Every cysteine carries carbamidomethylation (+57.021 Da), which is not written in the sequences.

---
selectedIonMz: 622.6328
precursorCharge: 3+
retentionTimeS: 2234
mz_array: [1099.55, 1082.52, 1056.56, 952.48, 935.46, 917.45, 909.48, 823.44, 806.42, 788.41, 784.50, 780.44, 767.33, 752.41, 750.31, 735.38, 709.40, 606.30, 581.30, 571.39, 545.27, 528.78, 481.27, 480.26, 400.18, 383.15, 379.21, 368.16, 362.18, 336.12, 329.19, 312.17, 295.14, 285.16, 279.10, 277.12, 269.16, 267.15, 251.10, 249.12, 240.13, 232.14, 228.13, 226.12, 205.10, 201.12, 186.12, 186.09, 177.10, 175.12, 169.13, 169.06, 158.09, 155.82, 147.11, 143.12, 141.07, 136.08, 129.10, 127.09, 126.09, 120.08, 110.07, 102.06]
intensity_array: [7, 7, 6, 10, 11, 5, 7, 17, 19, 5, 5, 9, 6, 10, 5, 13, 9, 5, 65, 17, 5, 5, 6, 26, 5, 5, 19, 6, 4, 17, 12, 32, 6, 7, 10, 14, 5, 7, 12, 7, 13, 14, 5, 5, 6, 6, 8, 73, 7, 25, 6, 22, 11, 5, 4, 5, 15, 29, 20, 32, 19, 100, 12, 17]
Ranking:
* ANVDYGFFEAK(carb)TTFGR 0.90
PTMs: carbamylation on K11
Chemical formula: C85H120N22O26
Precursor error: +1.2 ppm
Matched intensity: 68%
Cleavages seen: 12 of 15
From protein: Small ribosomal subunit protein uS3 (rpsC, Q9L0D4)
Species: Streptomyces coelicolor
Ions assigned: 102.06 = immonium E, 120.08 = immonium F, 136.08 = immonium Y, 158.09 = a2, 169.06 = b2-NH3, 175.12 = y1, 177.10 = internal GF-CO, 186.09 = b2, 205.10 = internal GF, 232.14 = y2, 249.12 = internal TF, 251.10 = internal DY-CO, 267.15 = b3-H2O, 277.12 = internal FE, 279.10 = internal DY, 285.16 = b3, 295.14 = internal FF, 336.12 = internal DYG, 362.18 = y3-NH3, 379.21 = y3, 383.15 = b4-NH3, 400.18 = b4, 480.26 = y4, 581.30 = y5, 735.38 = y6-NH3, 750.31 = b7-NH3, 752.41 = y6, 767.33 = b7, 806.42 = y7-NH3, 823.44 = y7, 935.46 = y8-NH3, 952.48 = y8, 1082.52 = y9-NH3, 1099.55 = y9

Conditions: The sample was obtained from Streptomyces coelicolor. Digestion: trypsin. Instrument and fragmentation method: Q Exactive HF-X, HCD.